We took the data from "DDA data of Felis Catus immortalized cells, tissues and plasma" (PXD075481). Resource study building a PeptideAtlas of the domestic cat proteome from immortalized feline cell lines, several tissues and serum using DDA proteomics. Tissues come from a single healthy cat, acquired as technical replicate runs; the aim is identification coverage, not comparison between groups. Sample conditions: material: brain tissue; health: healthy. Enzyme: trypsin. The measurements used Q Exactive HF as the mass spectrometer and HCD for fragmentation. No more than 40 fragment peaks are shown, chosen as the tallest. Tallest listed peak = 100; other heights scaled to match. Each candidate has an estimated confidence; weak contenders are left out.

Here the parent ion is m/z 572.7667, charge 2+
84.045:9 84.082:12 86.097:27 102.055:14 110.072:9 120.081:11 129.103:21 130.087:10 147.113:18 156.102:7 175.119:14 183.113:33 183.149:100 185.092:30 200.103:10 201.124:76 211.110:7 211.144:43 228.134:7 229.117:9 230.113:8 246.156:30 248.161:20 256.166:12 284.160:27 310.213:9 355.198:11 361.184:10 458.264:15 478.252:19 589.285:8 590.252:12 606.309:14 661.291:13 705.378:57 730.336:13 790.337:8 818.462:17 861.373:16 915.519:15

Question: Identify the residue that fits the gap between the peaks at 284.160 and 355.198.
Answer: The spacing comes out at 71.038. That corresponds to alanine (A), residue mass 71.037.

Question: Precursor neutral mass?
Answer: Taking the proton mass 1.00728 off the m/z and then multiplying by 2 gives 1143.519 Da.

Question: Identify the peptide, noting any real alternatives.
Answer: [Acetyl]-AAVAEAGGDDAR
Match confidence: 0.99

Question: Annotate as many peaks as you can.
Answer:
  84.045 imm. E-H2O
  102.055 imm. E
  175.119 y1
  185.092 b2
  246.156 y2
  256.166 a3
  284.160 b3
  355.198 b4
  361.184 y3
  590.252 y6
  661.291 y7
  790.337 y8
  861.373 y9